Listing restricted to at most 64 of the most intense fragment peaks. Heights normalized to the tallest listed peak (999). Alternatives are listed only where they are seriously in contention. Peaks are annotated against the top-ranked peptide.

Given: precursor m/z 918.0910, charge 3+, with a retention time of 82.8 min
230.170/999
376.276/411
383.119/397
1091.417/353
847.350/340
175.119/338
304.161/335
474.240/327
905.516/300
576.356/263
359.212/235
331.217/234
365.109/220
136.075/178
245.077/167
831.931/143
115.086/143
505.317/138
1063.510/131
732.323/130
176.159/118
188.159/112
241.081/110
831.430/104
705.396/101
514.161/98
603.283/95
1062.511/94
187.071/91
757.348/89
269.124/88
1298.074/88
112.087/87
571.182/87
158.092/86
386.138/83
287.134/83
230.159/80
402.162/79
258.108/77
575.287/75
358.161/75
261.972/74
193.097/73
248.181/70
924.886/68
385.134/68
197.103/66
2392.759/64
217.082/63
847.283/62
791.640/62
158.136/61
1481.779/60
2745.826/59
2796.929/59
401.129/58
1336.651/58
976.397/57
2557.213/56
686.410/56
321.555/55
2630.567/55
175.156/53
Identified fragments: y1 +K(tmt) 376.276; y2 +E 505.317; y3 +A 576.356; y4 +E 705.396; y6 +SL 905.516; y13^2 831.430; b1 +(tmt)-E 359.212; b2 +D 474.240; b3 +E 603.283; b4 +E 732.323; b5 +D 847.350; b6 +E 976.397; b7 +D 1091.417; a1 331.217; internal EDL 358.161; R-NH3 immonium 112.087; cleaved tag 230.170; y13^2 isotope 831.931
Peptide matches:
* (tmt)-EDEEDEDLGRGEEDSLEAEK(tmt) (prob. 99%)
Modified residues: a TMT 6/10/11-plex tag on the N-terminus and a TMT 6/10/11-plex tag on K20 | Monoisotopic mass: 2751.2612 Da | Mass error: -3.6 ppm | Explained intensity: 48% | Backbone bonds with an ion: 12 of 19 | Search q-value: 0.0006 | Protein's organism: Homo sapiens | Order not shown by the fragments: L8-D14, S15-L16

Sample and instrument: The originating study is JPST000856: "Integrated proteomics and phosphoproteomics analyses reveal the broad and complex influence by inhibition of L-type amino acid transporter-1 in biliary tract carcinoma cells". In terms of species, the sample is from Homo sapiens. The sample: strain: KKU-213; material: biliary tract cancer cells; extract: whole proteome. Cleaved with trypsin. Instrument for these spectra: Q Exactive.